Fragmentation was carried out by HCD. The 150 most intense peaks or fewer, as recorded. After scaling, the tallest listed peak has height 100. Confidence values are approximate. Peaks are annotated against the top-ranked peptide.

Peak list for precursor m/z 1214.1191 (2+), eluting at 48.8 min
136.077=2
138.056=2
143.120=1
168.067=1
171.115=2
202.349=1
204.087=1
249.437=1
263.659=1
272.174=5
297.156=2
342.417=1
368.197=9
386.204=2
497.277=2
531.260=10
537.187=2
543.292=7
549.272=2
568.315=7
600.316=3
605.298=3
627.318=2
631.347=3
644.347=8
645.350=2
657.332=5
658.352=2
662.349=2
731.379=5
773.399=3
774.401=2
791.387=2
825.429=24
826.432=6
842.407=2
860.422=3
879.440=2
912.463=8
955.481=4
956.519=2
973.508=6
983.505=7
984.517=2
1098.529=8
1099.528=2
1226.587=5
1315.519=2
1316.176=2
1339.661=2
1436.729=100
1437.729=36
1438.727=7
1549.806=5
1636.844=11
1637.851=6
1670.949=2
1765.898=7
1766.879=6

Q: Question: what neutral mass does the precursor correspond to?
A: With 1.00728 as the proton mass, (m/z − 1.00728) × 2 = 2426.224 Da.

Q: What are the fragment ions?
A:
imm(Y)	136.08
y2	272.17
b4-18	297.16
b5-18	368.20
b5	386.20
b6-18	531.26
y5	543.29
b6	549.27
y6	600.32
b7-18	644.35
b7-18 isotope	645.35
y7	657.33
b7	662.35
b8-18	773.40
b8-18 isotope	774.40
y9	825.43
y9 isotope	826.43
b9-18	860.42
y10	912.46
b10-18	973.51
y11	983.51
y12	1098.53
y12 isotope	1099.53
y13	1226.59
y14	1339.66
y15	1436.73
y15 isotope	1437.73
y15 2nd isotope	1438.73
y16	1549.81
y17	1636.84
y17 isotope	1637.85
y18	1765.90

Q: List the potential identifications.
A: SVGAAYLESLPLQDASPAGGPSSPR
Confidence: 0.99